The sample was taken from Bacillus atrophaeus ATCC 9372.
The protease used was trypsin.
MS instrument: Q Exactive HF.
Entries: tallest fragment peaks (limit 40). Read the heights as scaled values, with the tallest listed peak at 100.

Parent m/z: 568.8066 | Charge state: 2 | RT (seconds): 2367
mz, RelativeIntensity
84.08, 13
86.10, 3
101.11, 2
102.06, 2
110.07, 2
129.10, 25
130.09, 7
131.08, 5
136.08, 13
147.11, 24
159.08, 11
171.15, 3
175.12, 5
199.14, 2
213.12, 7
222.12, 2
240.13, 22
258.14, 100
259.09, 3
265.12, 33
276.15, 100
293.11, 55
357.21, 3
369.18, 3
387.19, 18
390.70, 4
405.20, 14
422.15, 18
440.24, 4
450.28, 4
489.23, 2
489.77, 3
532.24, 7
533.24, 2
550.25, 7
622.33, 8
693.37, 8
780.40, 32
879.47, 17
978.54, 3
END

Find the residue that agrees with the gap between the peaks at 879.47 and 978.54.
Peak-to-peak difference 99.07; matches valine (V), residue mass 99.07.

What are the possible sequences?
{"SAVVSAGDFKR": "almost certain, 99%"}

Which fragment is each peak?
175.12: y(1) +R, 450.28: y(3) +FK, 622.33: y(5) +GD, 693.37: y(6) +A, 780.40: y(7) +S, 390.70: y(7) 2+, 879.47: y(8) +V, 440.24: y(8) 2+, 978.54: y(9) +V, 489.77: y(9) 2+, 159.08: b(2) +SA, 258.14: b(3) +V, 357.21: b(4) +V, 240.13: b(3)-H2O, 131.08: a(2), 84.08: immonium K-NH3, 101.11: immonium K

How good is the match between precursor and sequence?
The calculated m/z comes out at 568.8066, for an error of +0.1 ppm.

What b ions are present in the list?
b2, b3 and b4.